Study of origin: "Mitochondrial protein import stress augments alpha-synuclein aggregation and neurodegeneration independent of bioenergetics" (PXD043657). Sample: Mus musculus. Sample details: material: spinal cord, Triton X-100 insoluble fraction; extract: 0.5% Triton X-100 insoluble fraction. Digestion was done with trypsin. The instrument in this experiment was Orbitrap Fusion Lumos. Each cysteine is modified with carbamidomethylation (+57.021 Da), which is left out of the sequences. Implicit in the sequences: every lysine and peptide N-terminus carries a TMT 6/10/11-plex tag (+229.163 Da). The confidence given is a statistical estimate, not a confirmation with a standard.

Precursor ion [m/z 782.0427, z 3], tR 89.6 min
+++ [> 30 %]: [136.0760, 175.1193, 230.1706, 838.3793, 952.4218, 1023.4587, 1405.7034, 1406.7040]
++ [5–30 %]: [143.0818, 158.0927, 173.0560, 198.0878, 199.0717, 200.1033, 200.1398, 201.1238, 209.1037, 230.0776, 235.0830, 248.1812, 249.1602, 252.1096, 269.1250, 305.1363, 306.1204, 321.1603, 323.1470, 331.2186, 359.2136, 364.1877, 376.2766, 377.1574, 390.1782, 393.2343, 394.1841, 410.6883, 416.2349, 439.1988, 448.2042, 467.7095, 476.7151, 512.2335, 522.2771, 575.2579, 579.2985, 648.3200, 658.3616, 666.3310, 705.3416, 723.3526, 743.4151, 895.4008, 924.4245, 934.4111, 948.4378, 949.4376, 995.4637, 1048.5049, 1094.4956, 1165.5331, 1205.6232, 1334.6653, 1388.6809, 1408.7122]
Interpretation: YEGSGDGGAAAQSLYIANHAY, very high, 99%
Mods: only the fixed ones | Molecular formula: C100[13C]4H151N26[15N]O35 | Monoisotopic mass: 2343.0970 Da | Mass error: +3.9 ppm | Explained intensity: 50% | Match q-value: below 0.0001 | Protein match: Fructose-bisphosphate aldolase C (Aldoc, P05063) | Residues: 343-363 | Organism: Mus musculus | Stretches of unproven order: Q12-I16, A17-N18, H19-Y21
Peaks accounted for:
136.0760  Imm-Y
200.1033  GAA internal
230.0776  GDG internal
230.1706  whole tag
323.1470  ANH internal
364.1877  SLY internal
390.1782  y3
393.2343  b1
394.1841  ANHA internal
522.2771  b2
575.2579  y5
579.2985  b3
648.3200  b4-18
666.3310  b4
705.3416  b5-18
723.3526  b5
838.3793  b6
895.4008  b7
924.4245  a8
934.4111  b8-18
952.4218  b8
995.4637  a9
1023.4587  b9
1094.4956  b10
1165.5331  b11